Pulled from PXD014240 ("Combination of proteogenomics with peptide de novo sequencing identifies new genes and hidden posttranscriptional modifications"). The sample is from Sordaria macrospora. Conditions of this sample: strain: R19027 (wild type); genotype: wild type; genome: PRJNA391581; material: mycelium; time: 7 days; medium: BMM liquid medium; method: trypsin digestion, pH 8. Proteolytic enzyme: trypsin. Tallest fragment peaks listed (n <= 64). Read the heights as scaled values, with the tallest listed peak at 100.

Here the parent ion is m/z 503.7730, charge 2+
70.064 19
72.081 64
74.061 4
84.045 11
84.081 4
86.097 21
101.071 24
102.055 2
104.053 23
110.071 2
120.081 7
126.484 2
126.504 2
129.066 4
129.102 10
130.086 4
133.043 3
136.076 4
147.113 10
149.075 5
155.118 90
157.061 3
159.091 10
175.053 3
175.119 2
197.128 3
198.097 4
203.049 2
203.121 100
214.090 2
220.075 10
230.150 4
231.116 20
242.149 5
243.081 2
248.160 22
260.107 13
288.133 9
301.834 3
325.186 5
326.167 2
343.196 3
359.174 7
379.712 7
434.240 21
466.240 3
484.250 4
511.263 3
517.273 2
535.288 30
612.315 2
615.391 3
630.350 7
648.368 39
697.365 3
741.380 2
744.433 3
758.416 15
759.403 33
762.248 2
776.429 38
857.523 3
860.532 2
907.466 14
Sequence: VMQLTWTK
Match confidence: 0.99
Intensity explained: 73% | Bonds covered: 7 of 7 | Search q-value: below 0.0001 | Protein: DJ-1/PfpI domain-containing protein (SMACR_00892, A0A8S8ZPG9) | Species: Sordaria macrospora | Measured neutral mass: 1005.531 Da | Stretches of unproven order: none
Interpreted peaks: V immonium (72.081), T immonium (74.061), Q-17 immonium (84.045), K-17 immonium (84.081), L/I immonium (86.097), Q immonium (101.071), M immonium (104.053), y1-18 (129.102), y1-17 (130.086), y1 (147.113), W immonium (159.091), a2 (203.121), y2-18 (230.150), b2 (231.116), int QL (242.149), y2 (248.160), int MQ (260.107), int TW (288.133), int QLT-18 (325.186), int QLT (343.196), b3 (359.174), y6-18^2 (379.712), y3 (434.240), y4-18 (517.273), y4 (535.288), y5 (648.368), b6-18 (741.380), y6-18 (758.416), y6-17 (759.403), y6 (776.429), y7 (907.466)